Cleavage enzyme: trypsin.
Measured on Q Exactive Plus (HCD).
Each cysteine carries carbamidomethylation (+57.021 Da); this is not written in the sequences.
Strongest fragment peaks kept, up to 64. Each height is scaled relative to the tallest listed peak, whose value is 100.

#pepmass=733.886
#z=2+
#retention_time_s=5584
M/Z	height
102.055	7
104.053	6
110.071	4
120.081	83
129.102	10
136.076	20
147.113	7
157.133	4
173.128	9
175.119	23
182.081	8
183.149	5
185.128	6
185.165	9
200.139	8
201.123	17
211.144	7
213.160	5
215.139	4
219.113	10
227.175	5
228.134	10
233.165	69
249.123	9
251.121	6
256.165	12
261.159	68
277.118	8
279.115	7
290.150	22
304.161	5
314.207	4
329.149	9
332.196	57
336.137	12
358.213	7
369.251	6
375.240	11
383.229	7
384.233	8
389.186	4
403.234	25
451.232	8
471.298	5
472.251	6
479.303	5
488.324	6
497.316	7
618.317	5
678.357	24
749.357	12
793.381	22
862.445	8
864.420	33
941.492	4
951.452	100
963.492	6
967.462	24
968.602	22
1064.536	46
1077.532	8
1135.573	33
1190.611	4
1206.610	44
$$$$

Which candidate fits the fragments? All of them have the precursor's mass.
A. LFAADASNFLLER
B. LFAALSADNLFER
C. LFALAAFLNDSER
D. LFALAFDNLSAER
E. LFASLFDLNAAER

Best fit: B

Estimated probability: 99%
Peak assignments: y_1 (175.12) | y_2 (304.16) | y_3 (451.23) | y_5 (678.36) | y_6 (793.38) | y_7 (864.42) | y_8 (951.45) | y_9 (1064.54) | y_10 (1135.57) | y_11 (1206.61) | b_2 (261.16) | b_3 (332.20) | b_4 (403.23) | a_2 (233.17) | a_4 (375.24) | internal AL-CO (157.13) | internal LS-CO (173.13) | internal AL (185.13) | internal NL-CO (200.14) | internal LS (201.12) | internal FA (219.11) | internal NL (228.13) | internal FE-CO (249.12) | internal AAL (256.17) | internal FE (277.12) | internal FAA (290.15) | E immonium (102.06) | F immonium (120.08)